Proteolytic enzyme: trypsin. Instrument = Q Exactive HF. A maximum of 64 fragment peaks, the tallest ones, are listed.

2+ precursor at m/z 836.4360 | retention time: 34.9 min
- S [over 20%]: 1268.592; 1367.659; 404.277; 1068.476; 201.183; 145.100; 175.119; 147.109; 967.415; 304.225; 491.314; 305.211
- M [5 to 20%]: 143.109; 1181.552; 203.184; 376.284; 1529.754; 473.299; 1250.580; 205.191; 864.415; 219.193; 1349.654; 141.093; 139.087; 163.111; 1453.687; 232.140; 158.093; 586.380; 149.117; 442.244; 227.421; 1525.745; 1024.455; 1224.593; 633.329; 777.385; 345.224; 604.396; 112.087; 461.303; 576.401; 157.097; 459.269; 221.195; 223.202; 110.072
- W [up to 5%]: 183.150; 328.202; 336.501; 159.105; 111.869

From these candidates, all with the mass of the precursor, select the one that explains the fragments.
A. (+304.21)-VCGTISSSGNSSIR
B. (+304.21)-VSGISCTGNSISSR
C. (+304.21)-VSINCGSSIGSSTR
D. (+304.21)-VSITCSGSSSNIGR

The answer is (+304.21)-VSITCSGSSSNIGR, option D.

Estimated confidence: very strong
Annotation: {"immonium R-17": 112.087, "y1-17": 158.093, "y1": 175.119, "y2": 232.140, "tag ion": 305.211, "y3-17": 328.202, "y3": 345.224, "a1": 376.284, "b1": 404.277, "y4-17": 442.244, "y4": 459.269, "b2-18": 473.299, "b2": 491.314, "a3": 576.401, "b3-18": 586.380, "b3": 604.396, "y6": 633.329, "y8": 777.385, "y9": 864.415, "y10": 967.415, "y11": 1068.476, "y12": 1181.552, "y13-18": 1250.580, "y13": 1268.592}